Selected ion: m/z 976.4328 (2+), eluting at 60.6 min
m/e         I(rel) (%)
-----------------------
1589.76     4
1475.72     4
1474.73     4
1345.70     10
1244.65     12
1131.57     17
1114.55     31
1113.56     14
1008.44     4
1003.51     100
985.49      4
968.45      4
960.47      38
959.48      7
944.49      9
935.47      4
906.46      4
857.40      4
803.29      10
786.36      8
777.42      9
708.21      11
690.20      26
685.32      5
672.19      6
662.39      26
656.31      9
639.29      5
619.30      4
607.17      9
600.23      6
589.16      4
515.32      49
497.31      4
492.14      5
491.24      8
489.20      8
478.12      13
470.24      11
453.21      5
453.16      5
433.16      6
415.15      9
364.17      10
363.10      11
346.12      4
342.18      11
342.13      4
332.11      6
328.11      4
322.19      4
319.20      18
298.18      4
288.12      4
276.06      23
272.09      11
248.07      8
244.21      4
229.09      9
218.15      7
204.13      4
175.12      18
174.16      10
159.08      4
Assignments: 218.15 [y2], 248.07 [a2], 276.06 [b2], 298.18 [internal-PVT], 319.20 [y3], 328.11 [internal-DET-H2O], 332.11 [internal-SDE], 342.13 [internal-PED], 346.12 [internal-DET], 363.10 [b3], 433.16 [internal-SDET], 478.12 [b4], 489.20 [internal-PEDF], 492.14 [internal-C(cam)SDE], 497.31 [y5-H2O], 515.32 [y5], 589.16 [b5-H2O], 607.17 [b5], 662.39 [y6], 685.32 [internal-PEDFPV], 690.20 [b6-H2O], 708.21 [b6], 777.42 [y7], 803.29 [b7-H2O], 906.46 [y8], 985.49 [y9-H2O], 1003.51 [y9], 1113.56 [y10-H2O], 1114.55 [y10-NH3], 1131.57 [y10], 1244.65 [y11], 1345.70 [y12], 1589.76 [y14]
Sequence: DC(cam)SDETIQPEDFPVTAK [99%]
Mods: carbamidomethylation on C2
Elemental formula: C82H126N20O33S
Calculated mass: 1950.8517 Da
Backbone bonds with an ion: 13 of 16
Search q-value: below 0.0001
Protein match: Transmembrane protein (EHI_109990, C4M3L7)
Protein's organism: Entamoeba histolytica
Order not shown by the fragments: D1-C2, P13-V14, A16-K17

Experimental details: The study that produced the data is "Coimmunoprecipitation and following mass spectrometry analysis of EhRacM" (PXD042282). Sample organism: Entamoeba histolytica HM-1:IMSS. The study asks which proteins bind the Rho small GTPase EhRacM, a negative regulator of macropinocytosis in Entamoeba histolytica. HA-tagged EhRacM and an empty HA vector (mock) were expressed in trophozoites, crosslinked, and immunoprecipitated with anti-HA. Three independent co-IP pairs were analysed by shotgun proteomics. Sample details: strain: HM-1:IMSS; material: trophozoites; genotype: HA-EhRacM overexpression; treatment: DSP crosslinking; medium: BIS medium; extract: anti-HA co-immunoprecipitation eluate. The peptides result from digestion with trypsin. Recorded on Orbitrap Fusion Lumos.